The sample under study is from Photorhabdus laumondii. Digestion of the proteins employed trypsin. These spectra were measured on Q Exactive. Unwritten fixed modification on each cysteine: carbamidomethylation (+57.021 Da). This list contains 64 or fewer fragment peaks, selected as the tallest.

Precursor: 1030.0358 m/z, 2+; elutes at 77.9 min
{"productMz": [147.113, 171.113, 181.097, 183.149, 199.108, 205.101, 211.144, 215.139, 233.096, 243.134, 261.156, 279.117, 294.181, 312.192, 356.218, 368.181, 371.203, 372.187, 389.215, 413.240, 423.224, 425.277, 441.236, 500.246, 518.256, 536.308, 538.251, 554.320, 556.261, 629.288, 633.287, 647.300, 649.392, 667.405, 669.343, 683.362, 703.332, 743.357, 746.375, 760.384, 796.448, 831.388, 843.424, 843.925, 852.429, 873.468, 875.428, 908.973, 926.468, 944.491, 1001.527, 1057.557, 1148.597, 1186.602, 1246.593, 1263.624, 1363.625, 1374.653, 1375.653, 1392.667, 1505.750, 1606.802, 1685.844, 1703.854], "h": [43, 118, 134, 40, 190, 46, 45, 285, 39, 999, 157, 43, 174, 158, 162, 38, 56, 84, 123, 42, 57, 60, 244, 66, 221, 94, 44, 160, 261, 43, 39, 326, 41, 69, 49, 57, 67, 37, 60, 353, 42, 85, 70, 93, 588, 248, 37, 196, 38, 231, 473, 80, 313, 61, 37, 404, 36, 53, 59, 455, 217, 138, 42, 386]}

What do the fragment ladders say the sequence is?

The precursor sits at m/z 1030.0358 with charge 2+, so the neutral mass is 2058.057 Da.

y series, C-terminal residue first, counted from water plus a proton (19.018):
y1 147.113: +128.095 = K
y2 261.156: +114.043 = N
y3 389.215: +128.059 = Q
y4 518.256: +129.041 = E
y5 647.300: +129.044 = E
y6 760.384: +113.084 = L/I
y7 873.468: +113.084 = L/I
y? 1001.527: +128.059 = a mass that would fit Q, or A + G
y? 1148.597: +147.070 = F
y? 1263.624: +115.027 = D
y? 1392.667: +129.043 = E
y? 1505.750: +113.083 = L/I
y? 1606.802: +101.052 = T
y? 1703.854: +97.052 = P
Remaining mass between the last y ion and MH+: 355.21 = a stretch that the mass alone does not identify

Stepping through the b ions from the N-terminus, beginning from a proton (1.007):
b2 243.134: +242.127 = a mass that would fit E + L/I, or K + N
b3 356.218: +113.084 = L/I
b5 554.320: +198.102 = a mass that would fit P + T
b6 667.405: +113.085 = L/I
b7 796.448: +129.043 = E
b? 1186.602: +390.154 = a stretch that the mass alone does not identify

Together the steps give <gap 242.127>LPTLEDF<gap 128.059>LLEEQNK, with each open stretch written as its mass. Leu and Ile weigh the same, so both are written L.

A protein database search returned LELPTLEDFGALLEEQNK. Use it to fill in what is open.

242.127 = LE (calculated 242.127)
128.059 = GA (calculated 128.059)
The peptide's calculated mass is 2058.052 Da.

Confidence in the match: near certain
Assignments: 147.113: y1, 261.156: y2, 389.215: y3, 518.256: y4, 647.300: y5, 760.384: y6, 873.468: y7, 1001.527: y9, 1148.597: y10, 1263.624: y11, 1392.667: y12, 1505.750: y13, 1606.802: y14, 1703.854: y15, 852.429: y15²⁺, 908.973: y16²⁺, 243.134: b2, 356.218: b3, 554.320: b5, 667.405: b6, 796.448: b7, 1186.602: b11, 371.203: y3-H2O, 372.187: y3-NH3, 500.246: y4-H2O, 629.288: y5-H2O, 743.357: y6-NH3, 1246.593: y11-NH3, 1374.653: y12-H2O, 1685.844: y15-H2O, 843.424: y15-H2O²⁺, 536.308: b5-H2O, 649.392: b6-H2O, 215.139: a2, 171.113: internal PT-CO, 181.097: internal PT-H2O, 183.149: internal LP-CO, 199.108: internal PT, 205.101: internal FG, 211.144: internal LP, 294.181: internal LPT-H2O, 312.192: internal LPT, 425.277: internal LPTL, 441.236: internal ELPT, 556.261: internal PTLED, 703.332: internal PTLEDF, 843.925: y15-H2O²⁺+i, 1375.653: y12-H2O+i